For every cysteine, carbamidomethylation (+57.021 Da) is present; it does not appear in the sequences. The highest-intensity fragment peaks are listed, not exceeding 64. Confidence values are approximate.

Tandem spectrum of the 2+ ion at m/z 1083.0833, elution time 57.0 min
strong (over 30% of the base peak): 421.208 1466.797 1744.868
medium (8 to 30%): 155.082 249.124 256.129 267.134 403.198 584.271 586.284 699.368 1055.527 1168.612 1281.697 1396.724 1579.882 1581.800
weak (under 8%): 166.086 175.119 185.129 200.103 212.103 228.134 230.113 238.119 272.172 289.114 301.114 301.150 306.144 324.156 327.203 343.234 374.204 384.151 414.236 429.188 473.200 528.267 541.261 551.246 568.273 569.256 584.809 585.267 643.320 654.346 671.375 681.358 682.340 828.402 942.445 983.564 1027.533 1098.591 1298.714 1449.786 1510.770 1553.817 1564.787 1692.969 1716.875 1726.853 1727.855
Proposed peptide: GDTQALIPASLDLQLNTAAPR
Match probability: 0.90
Chemical formula: C93H157N27O32 | Explained intensity: 39% | Protein: Glucose-6-phosphate 1-dehydrogenase (zwf2, Q0K136) | Protein positions: 401-421 | Residues the ladder does not order: G1-A5, P8-A9, S10-L11, L13-A19
Ion assignments: y1 (175.119), y2 (272.172), y9 (983.564), y10 (1098.591), y12 (1298.714), y14 (1466.797), y15 (1579.882), y16 (1692.969), b5 (473.200), b6 (586.284), b7 (699.368), b4-H2O (384.151), b6-H2O (568.273), b6-NH3 (569.256), b7-H2O (681.358), b7-NH3 (682.340), a7 (671.375), int PAS-H2O (238.119), int PAS (256.129), int TQA (301.150), int TQAL (414.236)

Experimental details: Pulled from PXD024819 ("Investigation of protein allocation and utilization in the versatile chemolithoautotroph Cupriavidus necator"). The sample derives from Cupriavidus necator H16. Experimental condition: strain: H16 (DSM 428); genome: GCA_000009285.2; material: whole cells; setting: chemostat steady state; medium: minimal medium, ammonium limitation (fructose carbon source); dilution rate: 0.20 per hour. Cleavage enzyme: trypsin. MS instrument: Q Exactive HF | fragmentation: HCD.